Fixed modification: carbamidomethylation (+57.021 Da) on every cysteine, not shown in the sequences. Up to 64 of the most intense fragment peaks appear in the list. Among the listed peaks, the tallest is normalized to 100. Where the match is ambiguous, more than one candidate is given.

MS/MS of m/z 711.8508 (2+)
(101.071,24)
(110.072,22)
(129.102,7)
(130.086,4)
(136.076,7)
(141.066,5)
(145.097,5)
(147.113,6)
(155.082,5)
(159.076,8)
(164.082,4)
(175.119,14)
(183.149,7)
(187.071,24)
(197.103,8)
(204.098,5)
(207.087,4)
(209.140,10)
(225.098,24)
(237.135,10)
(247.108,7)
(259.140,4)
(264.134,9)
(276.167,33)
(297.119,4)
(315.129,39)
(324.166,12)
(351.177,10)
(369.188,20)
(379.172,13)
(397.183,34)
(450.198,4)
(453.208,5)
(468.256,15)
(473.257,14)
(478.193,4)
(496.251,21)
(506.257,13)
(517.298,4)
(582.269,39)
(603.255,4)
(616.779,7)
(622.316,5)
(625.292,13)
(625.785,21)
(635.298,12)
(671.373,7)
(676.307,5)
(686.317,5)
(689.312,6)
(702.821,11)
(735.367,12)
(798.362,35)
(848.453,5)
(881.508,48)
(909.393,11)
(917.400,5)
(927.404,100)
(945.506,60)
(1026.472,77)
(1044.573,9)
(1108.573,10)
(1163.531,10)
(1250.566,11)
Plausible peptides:
- GEQYPIAM[+15.9949]EGALK: 0.99
PTMs: oxidation on M8
Molecular formula: C62H99N15O21S
Monoisotopic mass: 1421.6861 Da
Precursor mass error: +0.7 ppm
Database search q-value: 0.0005
Observed mass: 1421.687 Da
Peak labels: 101.071 Imm-Q; 129.102 y1-H2O; 130.086 y1-NH3; 136.076 Imm-Y; 147.113 y1; 159.076 a2; 187.071 b2; 297.119 b3-H2O; 315.129 b3; 450.198 a4; 473.257 y9++; 478.193 b4; 517.298 y5; 671.373 y7-CH4SO; 735.367 y7; 848.453 y8; 881.508 y9-CH4SO; 945.506 y9; 1044.573 y10-CH4SO; 1108.573 y10

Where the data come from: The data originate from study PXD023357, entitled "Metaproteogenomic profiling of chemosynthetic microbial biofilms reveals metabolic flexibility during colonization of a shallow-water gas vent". The sample: organism: microbial mat metagenome (Epsilon- and Gammaproteobacteria); material: filamentous microbial biofilm; setting: shallow-water marine gas vent, about 3 m depth; extract: total protein, Laemmli buffer and urea, in-gel trypsin digest; method: label-free nanoLC-MS/MS, C18, Q Exactive HF, data-dependent acquisition. The sample was digested using trypsin.